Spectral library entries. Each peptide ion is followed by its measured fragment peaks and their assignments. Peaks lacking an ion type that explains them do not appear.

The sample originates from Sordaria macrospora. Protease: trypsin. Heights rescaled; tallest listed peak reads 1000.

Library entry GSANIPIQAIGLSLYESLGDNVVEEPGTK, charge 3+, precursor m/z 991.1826
293.113 (65) "int YE" | 330.140 (158) "b4" | 339.202 (128) "int PIQ" | 384.224 (58) "y4-H2O"
402.234 (1000) "y4" | 410.239 (171) "int PIQA" | 415.232 (130) "a5" | 425.213 (45) "b5-H2O"
426.198 (326) "b5-NH3" | 443.224 (351) "b5" | 513.267 (131) "y5-H2O" | 523.326 (86) "int PIQAI"
531.278 (158) "y5" | 660.320 (242) "y6" | 759.389 (332) "y7" | 781.422 (53) "b8"
852.455 (42) "b9" | 858.455 (52) "y8" | 965.540 (108) "b10" | 972.491 (124) "y9"
1087.529 (209) "y10" | 1126.534 (40) "y11-H2O" | 1135.646 (48) "b12" | 1144.549 (736) "y11"
1257.619 (124) "y12" | 1344.661 (192) "y13" | 1473.703 (91) "y14" | 1636.750 (97) "y15"
2006.966 (58) "y19"
Conf.: high

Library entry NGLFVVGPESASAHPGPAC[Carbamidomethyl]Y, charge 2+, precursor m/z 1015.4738
172.072 (116) "b2" | 219.149 (41) "int FV-CO" | 226.119 (44) "int GPA" | 247.144 (83) "int FV"
257.161 (102) "a3" | 285.155 (735) "b3" | 318.180 (67) "int GLF" | 415.196 (151) "b4-NH3"
432.223 (356) "b4" | 503.297 (106) "a5" | 510.202 (45) "y4" | 514.266 (245) "b5-NH3"
531.292 (180) "b5" | 613.337 (59) "b6-NH3" | 664.277 (683) "y6" | 801.337 (123) "y7"
959.405 (85) "y9" | 1030.450 (40) "y10" | 1117.478 (123) "y11" | 1343.566 (410) "y13"
1382.569 (47) "y14-H2O" | 1400.590 (1000) "y14" | 1499.657 (389) "y15" | 1500.660 (439) "y15 M+1"
1598.725 (129) "y16" | 1599.729 (160) "y16 M+1"
Conf.: high